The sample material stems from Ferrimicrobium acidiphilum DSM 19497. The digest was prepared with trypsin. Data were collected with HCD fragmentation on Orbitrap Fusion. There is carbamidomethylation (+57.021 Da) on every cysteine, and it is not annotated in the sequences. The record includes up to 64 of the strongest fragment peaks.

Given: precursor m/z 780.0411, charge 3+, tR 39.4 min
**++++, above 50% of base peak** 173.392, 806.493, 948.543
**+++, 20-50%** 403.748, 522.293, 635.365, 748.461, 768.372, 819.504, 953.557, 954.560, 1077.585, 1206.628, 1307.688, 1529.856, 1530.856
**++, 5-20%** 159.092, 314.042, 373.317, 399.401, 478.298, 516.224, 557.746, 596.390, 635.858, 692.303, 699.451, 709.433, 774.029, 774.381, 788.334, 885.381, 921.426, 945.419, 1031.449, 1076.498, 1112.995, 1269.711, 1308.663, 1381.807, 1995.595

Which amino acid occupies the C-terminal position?
Lysine (K).

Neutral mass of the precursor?
In daltons, 2337.101, from (m/z − 1.00728) × 3.

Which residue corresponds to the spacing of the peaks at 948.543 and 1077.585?
The spacing comes out at 129.042. That corresponds to glutamate (E), residue mass 129.043.

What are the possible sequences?
  WEKEDQSQTEEEALLEVFK 99%

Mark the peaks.
159.092 Imm-W | 516.224 b8++ | 522.293 y4 | 557.746 b9-H2O++ | 635.365 y5 | 748.461 y6 | 774.029 parent-H2O+++ | 774.381 parent-NH3+++ | 819.504 y7 | 885.381 b7-H2O | 948.543 y8 | 1031.449 b8 | 1076.498 y18++ | 1077.585 y9 | 1206.628 y10 | 1307.688 y11

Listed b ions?
b8.

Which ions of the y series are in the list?
y4, y5, y6, y7, y8, y9, y10, y11 and y18.